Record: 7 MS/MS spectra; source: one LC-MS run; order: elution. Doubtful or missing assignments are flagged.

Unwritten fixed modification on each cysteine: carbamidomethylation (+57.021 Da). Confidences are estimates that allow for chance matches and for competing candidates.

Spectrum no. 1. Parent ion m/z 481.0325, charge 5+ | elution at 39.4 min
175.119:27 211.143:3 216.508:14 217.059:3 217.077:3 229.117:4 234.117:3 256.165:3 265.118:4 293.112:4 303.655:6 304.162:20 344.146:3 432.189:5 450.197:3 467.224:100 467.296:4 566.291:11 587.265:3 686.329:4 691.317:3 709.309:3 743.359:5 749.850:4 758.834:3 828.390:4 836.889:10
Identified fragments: 175.119 y1, 229.117 int(VE), 234.117 y3++, 256.165 b3, 265.118 int(EY-CO), 293.112 int(EY), 304.162 y2, 344.146 int(VED), 450.197 y3-NH3, 467.224 y3, 566.291 y4, 743.359 b7
Match: GVVEDKDTKNHFATEYVYER selected as M+1 [good, 90%]
Monoisotopic mass: 2399.1394 Da

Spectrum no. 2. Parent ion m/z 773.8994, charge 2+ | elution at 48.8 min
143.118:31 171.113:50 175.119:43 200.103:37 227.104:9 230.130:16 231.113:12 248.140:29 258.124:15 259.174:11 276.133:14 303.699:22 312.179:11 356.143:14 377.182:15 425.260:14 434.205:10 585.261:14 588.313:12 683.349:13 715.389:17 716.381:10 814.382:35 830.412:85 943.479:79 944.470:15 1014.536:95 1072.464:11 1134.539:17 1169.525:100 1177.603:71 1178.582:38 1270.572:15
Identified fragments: 143.118 a2, 171.113 b2, 175.119 y1, 200.103 int(AQ), 434.205 int(AQYA), 715.389 y6, 830.412 y7, 1014.536 y9, 1177.603 y10
Match: AVAQYAIN[Deamidated]QGQNLR [tentative, 40%] or AVAQYAINQGQ[Deamidated]NLR [tentative, 40%] or AVAQYAINQGQN[Deamidated]LR [speculative, 15%]

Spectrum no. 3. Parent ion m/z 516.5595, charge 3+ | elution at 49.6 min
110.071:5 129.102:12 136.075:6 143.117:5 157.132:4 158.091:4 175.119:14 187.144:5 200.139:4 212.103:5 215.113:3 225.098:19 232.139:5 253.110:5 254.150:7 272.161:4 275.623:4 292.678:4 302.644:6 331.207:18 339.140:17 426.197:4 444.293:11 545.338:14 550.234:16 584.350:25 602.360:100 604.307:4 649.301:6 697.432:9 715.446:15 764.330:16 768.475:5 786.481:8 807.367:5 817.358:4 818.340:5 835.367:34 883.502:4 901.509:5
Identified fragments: 136.075 immonium Y, 158.091 y1-NH3, 175.119 y1, 426.197 b4-H2O, 604.307 y5
Match: NTIDEYGLTEQAR + a potassium ion in place of a proton (+37.956 Da) (site open) [tentative, 40%]

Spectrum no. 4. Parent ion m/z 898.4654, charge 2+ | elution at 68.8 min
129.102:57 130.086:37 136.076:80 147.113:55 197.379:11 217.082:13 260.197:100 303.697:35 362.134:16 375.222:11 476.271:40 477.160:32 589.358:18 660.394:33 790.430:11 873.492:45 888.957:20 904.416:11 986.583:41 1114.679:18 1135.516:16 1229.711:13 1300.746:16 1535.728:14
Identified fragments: 129.102 y1-H2O, 130.086 y1-NH3, 136.076 immonium Y, 147.113 y1, 217.082 b2, 260.197 y2, 362.134 b3-H2O, 375.222 y3, 476.271 y4, 477.160 b4-H2O, 589.358 y5, 660.394 y6, 873.492 y8, 888.957 precursor-H2O++, 904.416 b8-H2O, 986.583 y9, 1114.679 y10, 1135.516 b10, 1229.711 y11, 1300.746 y12, 1535.728 b14
Match: ESYDADKLNVALTDIK selected as M+1 [firm, 99%]
Monoisotopic mass: 1793.9047 Da

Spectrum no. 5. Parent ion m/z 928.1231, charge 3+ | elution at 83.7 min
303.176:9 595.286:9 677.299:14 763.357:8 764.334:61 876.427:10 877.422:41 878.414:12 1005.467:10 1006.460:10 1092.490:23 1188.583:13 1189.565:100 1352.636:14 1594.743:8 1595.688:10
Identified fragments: 303.176 y2, 595.286 y11++, 677.299 y6, 764.334 y7, 877.422 y8, 1005.467 y9, 1092.490 y10, 1189.565 y11, 1352.636 y12, 1595.688 y14
Match: ALDNSNLLAFKDQYPSQLSGGMQ[Deamidated]QR [fair, 70%] or ALDNSNLLAFKDQYPSQLSGGMQQ[Deamidated]R [speculative, 15%]

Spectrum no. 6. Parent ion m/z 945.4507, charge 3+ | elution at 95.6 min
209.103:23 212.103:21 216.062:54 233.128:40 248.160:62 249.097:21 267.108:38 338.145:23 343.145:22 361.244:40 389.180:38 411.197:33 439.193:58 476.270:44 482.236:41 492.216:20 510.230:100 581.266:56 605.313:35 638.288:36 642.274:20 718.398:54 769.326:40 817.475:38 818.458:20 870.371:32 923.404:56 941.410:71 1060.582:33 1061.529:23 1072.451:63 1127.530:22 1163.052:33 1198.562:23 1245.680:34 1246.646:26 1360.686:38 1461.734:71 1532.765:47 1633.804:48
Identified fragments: 209.103 int(HA), 248.160 y2, 249.097 int(EH-H2O), 267.108 int(EH), 338.145 int(AEH), 361.244 y3, 411.197 a4, 439.193 b4, 476.270 y4, 482.236 a5, 492.216 b5-H2O, 510.230 b5, 581.266 b6, 605.313 y5, 638.288 b7, 718.398 y6, 769.326 b8, 817.475 y7, 870.371 b9, 923.404 b10-H2O, 941.410 b10, 1060.582 y9, 1072.451 b11, 1127.530 y21++, 1163.052 y22++, 1198.562 y23++, 1245.680 y11, 1360.686 y12, 1461.734 y13, 1532.765 y14, 1633.804 y15
Match: TAEHAAGMTAMQ[Deamidated]TATDNADKVIEDLTK [good, 85%] or TAEHAAGMTAMQTATDNADKVIEDLTK selected as M+1 [speculative, 10%]
Monoisotopic mass: 2833.3110 Da

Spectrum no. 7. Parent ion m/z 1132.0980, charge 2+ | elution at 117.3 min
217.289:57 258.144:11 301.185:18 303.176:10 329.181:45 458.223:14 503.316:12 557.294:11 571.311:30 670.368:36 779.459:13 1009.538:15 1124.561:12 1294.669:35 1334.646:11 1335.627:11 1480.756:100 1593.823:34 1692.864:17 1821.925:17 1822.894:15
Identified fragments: no assignments
Match: unidentified

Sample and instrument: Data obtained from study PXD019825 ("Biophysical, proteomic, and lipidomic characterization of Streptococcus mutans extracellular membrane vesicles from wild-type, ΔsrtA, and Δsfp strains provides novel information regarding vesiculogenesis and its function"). organism=Streptococcus mutans serotype C. Bligh and Dyer protein extraction, trypsin/Lys-C digestion, nanoLC on C18 with a 260 min gradient, Q Exactive HF Orbitrap, label-free, data-dependent acquisition. Sample conditions: material: cytoplasmic membrane; medium: Terleckyj defined medium; genotype: srtA deletion. Peptides were generated by digestion with trypsin. The measurements were made on Q Exactive HF.